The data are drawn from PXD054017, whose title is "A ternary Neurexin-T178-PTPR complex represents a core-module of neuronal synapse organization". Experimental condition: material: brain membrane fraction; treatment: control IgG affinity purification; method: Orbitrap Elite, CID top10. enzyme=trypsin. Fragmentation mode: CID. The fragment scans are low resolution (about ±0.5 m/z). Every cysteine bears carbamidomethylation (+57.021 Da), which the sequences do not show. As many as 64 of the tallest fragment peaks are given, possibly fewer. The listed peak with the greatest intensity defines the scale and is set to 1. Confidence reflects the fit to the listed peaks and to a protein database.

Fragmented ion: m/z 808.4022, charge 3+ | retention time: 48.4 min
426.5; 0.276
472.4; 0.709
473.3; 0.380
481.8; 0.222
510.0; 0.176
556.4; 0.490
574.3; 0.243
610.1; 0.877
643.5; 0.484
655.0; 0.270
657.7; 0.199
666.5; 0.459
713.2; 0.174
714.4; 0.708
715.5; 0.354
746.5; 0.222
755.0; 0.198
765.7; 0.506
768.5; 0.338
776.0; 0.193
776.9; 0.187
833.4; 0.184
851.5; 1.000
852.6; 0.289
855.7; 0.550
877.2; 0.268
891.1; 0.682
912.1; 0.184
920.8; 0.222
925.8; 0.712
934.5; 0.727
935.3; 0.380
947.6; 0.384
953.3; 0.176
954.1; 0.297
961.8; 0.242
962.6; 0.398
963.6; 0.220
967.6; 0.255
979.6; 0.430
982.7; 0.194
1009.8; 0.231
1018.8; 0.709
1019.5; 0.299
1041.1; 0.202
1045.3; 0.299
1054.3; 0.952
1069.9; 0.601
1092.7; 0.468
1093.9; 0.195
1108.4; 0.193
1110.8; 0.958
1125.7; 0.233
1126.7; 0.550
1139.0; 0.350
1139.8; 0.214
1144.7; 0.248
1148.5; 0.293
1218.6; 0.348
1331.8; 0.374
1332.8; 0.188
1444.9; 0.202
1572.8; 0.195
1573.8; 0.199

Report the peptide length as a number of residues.
Peptide length = 24 residues.

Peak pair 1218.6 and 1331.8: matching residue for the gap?
The observed gap, 113.2, agrees with the residue mass of leucine or isoleucine (L/I), 113.1.

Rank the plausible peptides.
ERPSSCCAAAGALLQHASPAALGK (99%)

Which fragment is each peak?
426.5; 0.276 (y9++ or y13+++)
472.4; 0.709 (none)
473.3; 0.380 (none)
481.8; 0.222 (none)
510.0; 0.176 (none)
556.4; 0.490 (y6)
574.3; 0.243 (b11++)
610.1; 0.877 (b12++)
643.5; 0.484 (y7)
655.0; 0.270 (none)
657.7; 0.199 (none)
666.5; 0.459 (b13++)
713.2; 0.174 (none)
714.4; 0.708 (y8)
715.5; 0.354 (y8 iso1)
746.5; 0.222 (none)
755.0; 0.198 (none)
765.7; 0.506 (y23+++)
768.5; 0.338 (none)
776.0; 0.193 (none)
776.9; 0.187 (none)
833.4; 0.184 (none)
851.5; 1.000 (y9)
852.6; 0.289 (y9 iso1)
855.7; 0.550 (b16++)
877.2; 0.268 (none)
891.1; 0.682 (b17++)
912.1; 0.184 (none)
920.8; 0.222 (none)
925.8; 0.712 (none)
934.5; 0.727 (b18++ or y19++)
935.3; 0.380 (none)
947.6; 0.384 (none)
953.3; 0.176 (none)
954.1; 0.297 (none)
961.8; 0.242 (none)
962.6; 0.398 (y10-NH3)
963.6; 0.220 (y10-NH3 iso1)
967.6; 0.255 (none)
979.6; 0.430 (y10)
982.7; 0.194 (none)
1009.8; 0.231 (none)
1018.8; 0.709 (b20++)
1019.5; 0.299 (b9)
1041.1; 0.202 (none)
1045.3; 0.299 (none)
1054.3; 0.952 (b21++)
1069.9; 0.601 (y22++)
1092.7; 0.468 (y11)
1093.9; 0.195 (none)
1108.4; 0.193 (none)
1110.8; 0.958 (b22++)
1125.7; 0.233 (none)
1126.7; 0.550 (none)
1139.0; 0.350 (b23++)
1139.8; 0.214 (none)
1144.7; 0.248 (none)
1148.5; 0.293 (none)
1218.6; 0.348 (b12)
1331.8; 0.374 (b13)
1332.8; 0.188 (b13 iso1)
1444.9; 0.202 (b14)
1572.8; 0.195 (b15)
1573.8; 0.199 (b15 iso1)

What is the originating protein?
IQ motif and SEC7 domain-containing protein 3 (Iqsec3, Q3TES0, Mus musculus), residues 149 to 172 (other genes whose proteins hold it: 1).

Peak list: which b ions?
b9, b11, b12, b13, b14, b15, b16, b17, b20, b21, b22 and b23.

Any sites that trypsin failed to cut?
None present.

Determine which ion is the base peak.
The annotation at m/z 851.5 is y9, which stands for the last 9 residues (HASPAALGK), charge 1+.